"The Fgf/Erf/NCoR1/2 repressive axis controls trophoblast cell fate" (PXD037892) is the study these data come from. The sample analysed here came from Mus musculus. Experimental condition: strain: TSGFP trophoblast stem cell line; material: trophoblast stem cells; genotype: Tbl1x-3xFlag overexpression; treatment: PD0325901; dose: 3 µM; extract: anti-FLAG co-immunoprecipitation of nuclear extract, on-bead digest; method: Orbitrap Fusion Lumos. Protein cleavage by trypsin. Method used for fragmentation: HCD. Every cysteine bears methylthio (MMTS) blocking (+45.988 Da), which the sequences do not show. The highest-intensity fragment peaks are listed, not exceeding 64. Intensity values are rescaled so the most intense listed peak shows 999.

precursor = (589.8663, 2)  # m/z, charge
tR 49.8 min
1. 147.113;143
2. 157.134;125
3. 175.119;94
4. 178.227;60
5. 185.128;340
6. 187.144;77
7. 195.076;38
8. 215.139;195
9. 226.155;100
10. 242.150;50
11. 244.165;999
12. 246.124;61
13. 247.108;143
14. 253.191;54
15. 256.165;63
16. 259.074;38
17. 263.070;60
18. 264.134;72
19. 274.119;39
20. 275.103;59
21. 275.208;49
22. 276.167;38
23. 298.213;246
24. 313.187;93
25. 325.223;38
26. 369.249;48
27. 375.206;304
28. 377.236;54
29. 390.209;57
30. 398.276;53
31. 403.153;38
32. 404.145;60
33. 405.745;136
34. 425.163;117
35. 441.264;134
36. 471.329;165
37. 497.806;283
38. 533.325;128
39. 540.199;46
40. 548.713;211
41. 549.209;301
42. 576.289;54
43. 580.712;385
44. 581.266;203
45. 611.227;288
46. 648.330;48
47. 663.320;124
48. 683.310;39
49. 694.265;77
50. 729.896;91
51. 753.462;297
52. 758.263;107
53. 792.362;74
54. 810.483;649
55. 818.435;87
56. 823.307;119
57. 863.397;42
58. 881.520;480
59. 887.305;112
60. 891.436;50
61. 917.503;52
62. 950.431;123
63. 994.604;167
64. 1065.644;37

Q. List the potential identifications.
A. LALAGPGQPVKK
Estimated probability: 99%

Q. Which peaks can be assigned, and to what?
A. y1 = 147.113 | a2 = 157.134 | b2 = 185.128 | LAG internal = 242.150 | ALA internal = 256.165 | y2 = 275.208 | b3 = 298.213 | ALAG internal = 313.187 | PVK internal = 325.223 | b4 = 369.249 | y7^2 = 377.236 | y8^2 = 405.745 | y9^2 = 441.264 | y4 = 471.329 | y10^2 = 497.806 | y11^2 = 533.325 | y7 = 753.462 | y8 = 810.483 | y9 = 881.520 | y10 = 994.604 | y11 = 1065.644
Probably mixed in: QYEM[+15.9949]GECTR [z=2] - y1 = 175.119 | y2 = 276.167 | y3 = 425.163 | y5 = 611.227 | y6 = 758.263 | y7 = 887.305